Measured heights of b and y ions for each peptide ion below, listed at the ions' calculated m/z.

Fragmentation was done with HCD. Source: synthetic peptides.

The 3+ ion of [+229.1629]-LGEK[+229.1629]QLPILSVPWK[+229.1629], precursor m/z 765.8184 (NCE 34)
330.2076 25 y3++
343.2543 4 b1
376.2757 17 y1
379.7418 2 y4++
443.7917 3 b4++
507.8210 22 b5++
529.3184 2 b3
562.3550 8 y2
564.3631 73 b6++
584.8682 1 y8++
612.8895 10 b7++
641.4102 1 y9++
659.4078 100 y3
669.4315 35 b8++
725.9735 31 b9++
758.4763 6 y4
769.4895 34 b10++
819.0237 16 b11++
845.5082 9 y5
884.0685 1 y11++
958.5923 5 y6
977.1005 1 y13++
1014.6348 1 b5
1071.6764 3 y7
1127.7189 3 b6
1168.7291 6 y8

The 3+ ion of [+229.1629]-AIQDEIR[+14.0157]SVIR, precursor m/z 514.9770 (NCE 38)
175.1190 52 y1
288.2030 5 y2
301.2073 18 b1
322.7137 2 y5++
379.2558 100 y6++
387.2714 5 y3
414.2914 26 b2
443.7771 67 y7++
474.3035 32 y4
501.2906 4 y8++
535.3138 4 b7++
542.3500 13 b3
565.3198 7 y9++
578.8298 16 b8++
621.8619 8 y10++
628.3640 36 b9++
657.3769 67 b4
684.9061 24 b10++
786.4195 38 b5
899.5035 4 b6

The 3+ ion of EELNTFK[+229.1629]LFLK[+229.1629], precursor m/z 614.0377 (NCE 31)
259.0925 34 b2
372.1765 5 b3
376.2757 53 y1
486.2195 2 b4
489.3598 100 y2
546.3004 4 b7++
553.8887 48 y5++
587.2672 3 b5
627.4229 51 y6++
636.4282 72 y3
677.9468 45 y7++
734.9683 60 y8++
749.5123 44 y4
791.5103 38 y9++
1106.7701 2 y5

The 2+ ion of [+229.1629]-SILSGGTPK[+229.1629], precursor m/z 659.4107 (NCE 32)
316.2025 2 y4++
317.2022 41 b1
376.2757 8 y1
430.2863 65 b2
473.3285 100 y2
543.3704 70 b3
574.3762 9 y3
630.4024 39 b4
631.3976 25 y4
687.4238 14 b5
688.4191 45 y5
744.4453 14 b6
775.4511 68 y6
845.4930 55 b7
888.5352 45 y7
1001.6193 15 y8

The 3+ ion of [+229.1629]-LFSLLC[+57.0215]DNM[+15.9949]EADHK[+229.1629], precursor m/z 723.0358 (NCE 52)
257.1710 31 y2++
314.6844 6 y3++
343.2543 94 b1
350.2030 3 y4++
376.2757 98 y1
490.3227 59 b2
513.3347 47 y2
577.3547 100 b3
628.3616 5 y3
690.4388 41 b4
699.3987 4 y4
803.5228 11 b5
828.4413 1 y5
1078.5804 3 b7

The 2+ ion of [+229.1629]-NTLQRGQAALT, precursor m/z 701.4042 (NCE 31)
233.1496 6 y2
344.2131 12 b1
421.7559 9 b5++
445.2608 6 b2
450.2667 6 b6++
514.2960 16 b7++
549.8145 23 b8++
558.3448 7 b3
585.3331 98 b9++
641.8751 100 b10++
686.4034 13 b4
844.4636 5 y8
957.5476 5 y9
1058.5953 9 y10
1169.6588 7 b9

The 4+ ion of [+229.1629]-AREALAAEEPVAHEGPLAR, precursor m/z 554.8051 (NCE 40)
175.1190 15 y1
229.1579 2 b2++
246.1561 2 y2
293.6791 2 b3++
329.1977 2 b4++
359.2401 1 y3
385.7397 3 b5++
390.2116 14 y7++
421.2583 11 b6++
425.7301 3 y8++
456.2929 9 y4
456.7769 21 b7++
513.3143 51 y5
521.2982 60 b8++
523.7907 3 y10++
525.6212 1 b13+++
568.6353 2 b14+++
585.8195 100 b9++
587.6425 2 b15+++
588.3120 1 y11++
634.3458 42 b10++
642.3569 40 y6
657.3881 1 b4
683.8801 19 b11++
719.3986 11 b12++
770.4722 2 b5
779.4158 18 y7
780.4125 7 y15++
841.5093 4 b6
850.4530 18 y8
852.4493 2 b14++
912.5464 5 b7
949.5214 3 y9
1041.5890 8 b8
1046.5741 4 y10
1170.6316 15 b9

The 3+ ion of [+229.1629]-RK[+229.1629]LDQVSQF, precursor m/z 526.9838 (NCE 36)
166.0863 24 y1
294.1448 2 y2
372.2682 2 b2++
381.1768 1 y3
386.2713 1 b1
428.8103 3 b3++
486.3238 100 b4++
550.3530 51 b5++
599.8873 29 b6++
643.4033 41 b7++
707.4326 23 b8++
1099.6989 2 b5

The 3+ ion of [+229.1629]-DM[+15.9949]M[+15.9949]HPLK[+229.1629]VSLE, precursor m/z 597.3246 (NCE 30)
148.0604 6 y1
261.1445 8 y2
345.1971 17 b1
348.1765 3 y3
388.6671 34 b4++
437.1935 4 b5++
447.2449 3 y4
492.2325 6 b2
493.7355 6 b6++
507.8235 100 y7++
639.2679 7 b3
672.3644 2 b7++
723.3883 3 y10++
776.3268 14 b4
804.5028 14 y5
917.5869 5 y6
1014.6396 30 y7

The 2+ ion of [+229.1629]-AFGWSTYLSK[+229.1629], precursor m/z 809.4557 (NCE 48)
301.2073 100 b1
376.2757 26 y1
448.2757 40 b2
463.3078 32 y2
505.2972 50 b3
576.3918 14 y3
691.3765 17 b4
739.4551 6 y4
778.4086 16 b5
840.5028 3 y5
879.4562 8 b6
927.5349 4 y6
1042.5195 2 b7
1155.6036 1 b8
1170.6356 1 y8

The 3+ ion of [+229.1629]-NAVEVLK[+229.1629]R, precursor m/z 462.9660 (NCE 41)
175.1190 55 y1
266.6920 1 y2++
323.2341 4 y3++
344.2131 35 b1
372.7683 31 y4++
415.2502 80 b2
437.2896 5 y5++
486.8238 6 y6++
514.3187 63 b3
522.3423 11 y7++
532.3768 4 y2
643.3613 100 b4
645.4609 5 y3
742.4297 35 b5
744.5293 5 y4
855.5137 15 b6
873.5719 16 y5
972.6403 8 y6
1043.6775 9 y7